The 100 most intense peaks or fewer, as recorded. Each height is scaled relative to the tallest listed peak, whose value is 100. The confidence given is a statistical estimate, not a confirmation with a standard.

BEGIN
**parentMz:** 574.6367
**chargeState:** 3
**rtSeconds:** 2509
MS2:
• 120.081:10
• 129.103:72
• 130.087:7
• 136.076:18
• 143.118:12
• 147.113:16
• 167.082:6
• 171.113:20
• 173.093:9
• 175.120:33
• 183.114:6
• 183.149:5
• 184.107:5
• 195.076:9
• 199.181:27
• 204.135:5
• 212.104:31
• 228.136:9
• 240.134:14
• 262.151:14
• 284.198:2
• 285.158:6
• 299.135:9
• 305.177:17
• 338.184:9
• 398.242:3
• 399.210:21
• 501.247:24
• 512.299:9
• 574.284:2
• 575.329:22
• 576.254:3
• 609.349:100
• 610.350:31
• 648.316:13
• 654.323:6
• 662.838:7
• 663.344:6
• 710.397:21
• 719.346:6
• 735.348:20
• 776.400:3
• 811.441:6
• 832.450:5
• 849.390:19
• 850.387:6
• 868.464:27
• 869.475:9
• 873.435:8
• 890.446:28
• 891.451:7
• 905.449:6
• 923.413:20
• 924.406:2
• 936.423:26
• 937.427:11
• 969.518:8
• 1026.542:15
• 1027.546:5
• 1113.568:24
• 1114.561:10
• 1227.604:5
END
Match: LGLNPNSGTGTTPLHSR
P(correct): 99%
Modified residues: none; Molecular formula: C72H120N24O25; Calculated mass: 1720.8856 Da; Mass error: +1.5 ppm; Intensity explained: 52%; Measured neutral mass: 1720.888 Da; Order not shown by the fragments: L1-G2, N6-S7
Interpreted peaks:
ion	m/z
a2	143.12
b2	171.11
y1	175.12
int. NP-CO	184.11
int. NP	212.10
int. LN	228.14
y2	262.15
b3	284.20
int. GLN	285.16
int. PNS	299.14
y5++	305.18
int. LHS	338.18
b4	398.24
y3	399.21
y4	512.30
y5	609.35
y5 isotope	610.35
y13-NH3++	654.32
y13++	662.84
y13++ isotope	663.34
y6	710.40
y15++	776.40
y7	811.44
y8	868.46
y8 isotope	869.48
y9	969.52
y10	1026.54
y10 isotope	1027.55
b12	1113.57
y12	1227.60

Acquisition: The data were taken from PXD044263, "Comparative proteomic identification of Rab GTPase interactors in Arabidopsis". Sample source (organism): Arabidopsis thaliana. Sample conditions: strain: Col-0; material: roots; treatment: naphthyl acetic acid; dose: 5 µM; time: 3 days after treatment (17 days growth); medium: 0.3x Murashige and Skoog, 1% sucrose, liquid; extract: anti-GFP co-immunoprecipitation of crosslinked microsomes. Digested with trypsin. MS/MS acquired on Q Exactive.